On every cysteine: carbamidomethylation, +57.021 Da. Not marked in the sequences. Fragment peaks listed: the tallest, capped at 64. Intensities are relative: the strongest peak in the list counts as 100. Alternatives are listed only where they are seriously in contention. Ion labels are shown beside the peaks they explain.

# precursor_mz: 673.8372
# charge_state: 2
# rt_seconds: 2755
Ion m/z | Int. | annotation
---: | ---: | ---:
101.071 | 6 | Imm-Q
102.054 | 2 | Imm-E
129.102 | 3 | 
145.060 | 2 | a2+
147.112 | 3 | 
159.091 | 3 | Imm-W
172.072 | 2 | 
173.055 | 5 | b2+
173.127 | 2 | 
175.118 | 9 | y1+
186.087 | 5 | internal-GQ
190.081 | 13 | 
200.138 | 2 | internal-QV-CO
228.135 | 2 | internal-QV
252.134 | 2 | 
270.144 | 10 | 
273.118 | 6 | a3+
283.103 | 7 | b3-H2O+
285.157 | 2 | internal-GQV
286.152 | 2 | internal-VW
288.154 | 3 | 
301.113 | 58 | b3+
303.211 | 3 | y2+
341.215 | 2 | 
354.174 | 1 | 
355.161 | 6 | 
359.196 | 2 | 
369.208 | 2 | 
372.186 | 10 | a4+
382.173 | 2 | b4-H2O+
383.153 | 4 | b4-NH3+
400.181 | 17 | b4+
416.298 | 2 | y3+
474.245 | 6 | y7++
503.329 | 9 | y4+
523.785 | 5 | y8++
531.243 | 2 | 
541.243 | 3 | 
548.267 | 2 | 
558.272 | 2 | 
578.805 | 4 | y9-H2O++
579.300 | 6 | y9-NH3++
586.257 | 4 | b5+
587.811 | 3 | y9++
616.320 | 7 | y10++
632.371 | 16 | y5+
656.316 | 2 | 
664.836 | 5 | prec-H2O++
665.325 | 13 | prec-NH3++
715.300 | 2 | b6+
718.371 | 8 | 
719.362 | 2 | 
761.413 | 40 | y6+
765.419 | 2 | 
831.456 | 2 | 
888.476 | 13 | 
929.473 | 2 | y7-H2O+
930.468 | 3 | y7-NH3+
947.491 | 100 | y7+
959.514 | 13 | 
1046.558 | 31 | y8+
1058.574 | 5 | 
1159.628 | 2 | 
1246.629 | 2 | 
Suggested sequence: N[+0.9840]GQVWEESLKR (0.99)
Modified residues: deamidation on N1
Theoretical neutral mass: 1345.6626 Da
Error: -2.1 ppm
Explained intensity: 79%
Protein: Lactoperoxidase (LPO, P22079)
Taxon: Homo sapiens
Order not fixed by the main ion series: none

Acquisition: Sample organism: Homo sapiens. Protease: trypsin. MS/MS fragmentation: HCD.